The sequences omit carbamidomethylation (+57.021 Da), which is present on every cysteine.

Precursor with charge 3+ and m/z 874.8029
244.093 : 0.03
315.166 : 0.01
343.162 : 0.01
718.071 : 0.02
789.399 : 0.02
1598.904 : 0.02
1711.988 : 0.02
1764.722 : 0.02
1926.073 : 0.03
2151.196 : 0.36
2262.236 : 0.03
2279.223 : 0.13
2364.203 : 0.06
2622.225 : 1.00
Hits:
1. DAGVEPQDVLEVVMVGGSTRVPLVR: 0.90
Mods: none | Calculated monoisotopic mass: 2621.3847 Da | Precursor error: +0.8 ppm | Explained intensity: 29% | Neutral mass: 2621.387 Da
What each peak is:
1598.904  y15+
1711.988  y16+
1926.073  y18+
2151.196  y20+
244.093  b3+
343.162  b4+
2262.236  y21-H2O+
315.166  a4+

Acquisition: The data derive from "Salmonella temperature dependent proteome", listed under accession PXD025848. The sample originates from Salmonella enterica subsp. enterica serovar Typhimurium str. 14028S. Sample details: strain: 14028s (NCTC 12023); genotype: wild type; material: whole cell lysate; treatment: growth temperature 20 °C; medium: LB medium. Digested with trypsin. Spectrometer: Q Exactive.